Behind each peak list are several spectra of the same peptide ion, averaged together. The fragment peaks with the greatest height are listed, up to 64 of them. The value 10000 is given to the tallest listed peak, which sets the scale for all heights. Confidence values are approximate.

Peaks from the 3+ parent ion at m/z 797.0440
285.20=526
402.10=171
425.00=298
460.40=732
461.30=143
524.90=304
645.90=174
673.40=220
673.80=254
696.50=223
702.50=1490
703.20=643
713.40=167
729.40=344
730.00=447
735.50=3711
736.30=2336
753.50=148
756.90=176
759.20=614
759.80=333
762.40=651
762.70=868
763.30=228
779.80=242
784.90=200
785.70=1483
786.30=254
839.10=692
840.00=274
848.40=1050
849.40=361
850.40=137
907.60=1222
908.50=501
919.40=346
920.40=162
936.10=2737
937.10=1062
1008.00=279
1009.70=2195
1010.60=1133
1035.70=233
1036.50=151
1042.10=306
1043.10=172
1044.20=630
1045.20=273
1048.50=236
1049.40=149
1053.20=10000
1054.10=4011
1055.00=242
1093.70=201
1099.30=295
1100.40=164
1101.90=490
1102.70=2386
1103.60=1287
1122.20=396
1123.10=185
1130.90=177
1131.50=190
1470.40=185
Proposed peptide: NAVSFGHSWILEEAPC[Carbamidomethyl]RGAC[Carbamidomethyl]K (confidence 99%)
Formula: C103H157N31O31S2 | Organism: Gallus gallus
Fragment ions: b3 at 285.20, y8^2 at 460.40, y12^2 or y18^3 at 702.50, y19^3 at 735.50, y20^3 at 759.20, b14-H2O^2 at 762.70, y14^2 at 839.10, y7 at 848.40, y7 M+1 at 849.40, y15^2 at 907.60, y8 at 919.40, y8 M+1 at 920.40, y16^2 at 936.10, y17^2 at 1009.70, b19^2 at 1042.10, y9 at 1048.50, y9 M+1 at 1049.40, y18^2 at 1053.20, y19-H2O^2 at 1093.70, y19^2 at 1102.70, b20^2 at 1122.20

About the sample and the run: The sample was taken from Gallus gallus. Precursors were fragmented using CID. Fragments were measured at unit resolution, so match them within 0.5 m/z.